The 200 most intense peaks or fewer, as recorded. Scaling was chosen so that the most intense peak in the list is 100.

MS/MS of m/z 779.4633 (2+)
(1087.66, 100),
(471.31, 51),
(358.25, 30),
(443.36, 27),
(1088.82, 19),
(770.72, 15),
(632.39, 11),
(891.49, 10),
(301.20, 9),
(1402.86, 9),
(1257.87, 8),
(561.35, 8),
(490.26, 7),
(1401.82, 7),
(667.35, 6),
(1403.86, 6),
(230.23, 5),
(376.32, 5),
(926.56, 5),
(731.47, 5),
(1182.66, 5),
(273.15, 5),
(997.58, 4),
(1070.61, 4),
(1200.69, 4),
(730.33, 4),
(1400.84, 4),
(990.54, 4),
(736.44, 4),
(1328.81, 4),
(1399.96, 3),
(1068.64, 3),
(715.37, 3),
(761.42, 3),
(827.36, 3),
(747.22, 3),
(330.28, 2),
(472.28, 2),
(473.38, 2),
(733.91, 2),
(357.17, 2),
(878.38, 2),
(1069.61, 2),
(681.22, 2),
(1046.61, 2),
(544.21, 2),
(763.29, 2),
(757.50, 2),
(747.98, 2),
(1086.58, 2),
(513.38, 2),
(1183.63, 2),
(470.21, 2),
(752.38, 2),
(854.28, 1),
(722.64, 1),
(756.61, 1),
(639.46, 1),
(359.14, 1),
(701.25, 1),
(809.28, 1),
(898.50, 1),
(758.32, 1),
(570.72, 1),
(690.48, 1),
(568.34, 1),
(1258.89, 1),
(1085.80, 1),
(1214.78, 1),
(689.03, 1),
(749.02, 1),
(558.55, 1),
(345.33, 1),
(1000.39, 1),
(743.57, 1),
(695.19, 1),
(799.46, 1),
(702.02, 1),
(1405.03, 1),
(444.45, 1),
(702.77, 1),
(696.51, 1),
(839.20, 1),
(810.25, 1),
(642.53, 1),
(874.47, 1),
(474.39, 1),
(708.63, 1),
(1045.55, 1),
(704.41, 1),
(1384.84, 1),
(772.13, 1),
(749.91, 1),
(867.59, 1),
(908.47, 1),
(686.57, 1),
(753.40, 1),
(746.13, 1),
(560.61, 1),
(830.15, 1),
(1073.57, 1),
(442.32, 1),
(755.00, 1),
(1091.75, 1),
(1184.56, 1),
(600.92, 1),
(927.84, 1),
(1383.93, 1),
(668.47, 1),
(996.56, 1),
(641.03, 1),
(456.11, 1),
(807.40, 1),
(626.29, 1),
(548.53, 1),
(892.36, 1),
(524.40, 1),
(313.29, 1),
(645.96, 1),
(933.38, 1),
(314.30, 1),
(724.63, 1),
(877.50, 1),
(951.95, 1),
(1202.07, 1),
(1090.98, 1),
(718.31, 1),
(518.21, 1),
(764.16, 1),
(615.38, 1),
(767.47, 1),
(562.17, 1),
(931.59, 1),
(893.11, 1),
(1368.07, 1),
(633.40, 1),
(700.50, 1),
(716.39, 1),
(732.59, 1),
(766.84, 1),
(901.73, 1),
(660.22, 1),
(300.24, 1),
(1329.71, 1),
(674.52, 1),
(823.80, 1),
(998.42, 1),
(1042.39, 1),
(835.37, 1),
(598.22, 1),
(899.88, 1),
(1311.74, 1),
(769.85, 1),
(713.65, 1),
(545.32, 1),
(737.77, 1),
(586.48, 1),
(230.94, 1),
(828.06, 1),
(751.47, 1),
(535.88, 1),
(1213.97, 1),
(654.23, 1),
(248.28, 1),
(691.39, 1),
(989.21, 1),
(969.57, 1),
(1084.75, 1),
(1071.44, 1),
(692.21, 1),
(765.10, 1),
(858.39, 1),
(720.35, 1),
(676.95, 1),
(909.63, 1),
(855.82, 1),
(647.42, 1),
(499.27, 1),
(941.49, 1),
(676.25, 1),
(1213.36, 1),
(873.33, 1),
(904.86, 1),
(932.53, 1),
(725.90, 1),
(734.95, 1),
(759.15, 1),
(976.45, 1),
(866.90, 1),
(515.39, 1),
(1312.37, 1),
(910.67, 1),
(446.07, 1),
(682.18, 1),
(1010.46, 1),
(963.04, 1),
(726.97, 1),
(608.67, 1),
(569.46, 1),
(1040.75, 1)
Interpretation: [+229.1629]-AGIPVC[+57.0215]VAANK[+229.1629]
Estimated probability: 99%
Close rivals: -
Mods: a TMT 6/10/11-plex tag on the N-terminus, carbamidomethylation on C6 and a TMT 6/10/11-plex tag on K11 | Elemental formula: C63[13C]8H122N16[15N]2O18S | Monoisotopic mass: 1556.9114 Da | Error: +0.4 ppm | Explained intensity: 68% | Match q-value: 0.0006 | Protein match: Rabl2a protein (PAPYR_4185, A0ABQ8ULU1) | Location: 112-122 | Species: Paratrimastix pyriformis | Neutral mass: 1556.912 Da
Ions assigned: a1 273.15; b1 301.20; a2 330.28; b2 358.25; b2 iso1 359.14; y1 376.32; a3 443.36; b3 471.31; y2 490.26; y3 561.35; y3 iso1 562.17; y4 632.39; y4 iso1 633.40; b5 667.35; b5 iso1 668.47; y5 731.47; y5 iso1 732.59; precursor-18^2+ 770.72; b6 827.36; y6 891.49; y6 iso1 892.36; b7 926.56; y7 990.54; b8 997.58; b8 iso1 998.42; b9 1068.64; y8-17 1070.61; y8-17 iso1 1071.44; y8 1087.66; y8 iso1 1088.82; b10 1182.66; b10 iso1 1183.63; y9 1200.69; y10 1257.87; y10 iso1 1258.89

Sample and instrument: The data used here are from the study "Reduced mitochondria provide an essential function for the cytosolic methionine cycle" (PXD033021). Source species: Paratrimastix pyriformis. Recorded for this sample: material: cells; tmt channels: differential centrifugation subcellular fractions (LOPIT). Enzyme: trypsin. The spectra come from Orbitrap Fusion, and fragmentation was by CID. Expect fragment mass errors of up to 0.5 m/z.